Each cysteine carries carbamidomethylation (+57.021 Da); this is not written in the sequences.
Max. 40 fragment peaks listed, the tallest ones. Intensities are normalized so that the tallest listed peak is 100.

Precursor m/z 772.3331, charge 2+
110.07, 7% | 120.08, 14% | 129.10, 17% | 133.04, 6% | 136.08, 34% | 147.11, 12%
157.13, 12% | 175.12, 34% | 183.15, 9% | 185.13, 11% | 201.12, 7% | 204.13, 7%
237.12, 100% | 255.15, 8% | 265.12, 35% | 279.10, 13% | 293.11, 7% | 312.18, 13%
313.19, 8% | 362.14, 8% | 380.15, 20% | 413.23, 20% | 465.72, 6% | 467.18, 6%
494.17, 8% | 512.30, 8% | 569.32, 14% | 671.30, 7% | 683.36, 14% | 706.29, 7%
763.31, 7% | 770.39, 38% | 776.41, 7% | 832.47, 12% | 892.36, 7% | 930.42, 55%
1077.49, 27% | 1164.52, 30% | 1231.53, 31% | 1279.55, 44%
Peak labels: {"175.12": "y1 +R", "312.18": "y2 +H", "413.23": "y3 +T", "512.30": "y4 +V", "569.32": "y5 +G", "683.36": "y6 +N", "770.39": "y7 +S", "930.42": "y8 +C", "465.72": "y8^2", "1077.49": "y9 +F", "1164.52": "y10 +S", "1279.55": "y11 +D", "265.12": "b2 +TY", "380.15": "b3 +D", "467.18": "b4 +S", "362.14": "b3-H2O", "237.12": "a2", "201.12": "int(VT)", "279.10": "int(YD)", "110.07": "immonium H", "120.08": "immonium F", "133.04": "immonium C(cam)", "136.08": "immonium Y"}
Ranking: {"TYDSFCSNGVTHR": "99%"}
Modified residues: only the fixed ones
Molecular formula: C64H94N20O23S
Backbone bonds with an ion: 11 of 12
Protein: Integrin beta-2 (ITGB2, P05107)
Measured neutral mass: 1542.652 Da
Stretches of unproven order: T1-Y2

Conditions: Species sampled: Homo sapiens. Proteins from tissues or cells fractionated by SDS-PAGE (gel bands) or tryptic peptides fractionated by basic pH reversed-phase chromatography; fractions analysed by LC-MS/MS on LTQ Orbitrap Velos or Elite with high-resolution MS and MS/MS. Recorded for this sample: clinical group: histologically normal; time: adult; material: natural killer cells; extract: SDS-PAGE gel protein fractionation; method: gel fractionation, LTQ Orbitrap Elite; fraction: 08. MS/MS fragmentation: HCD.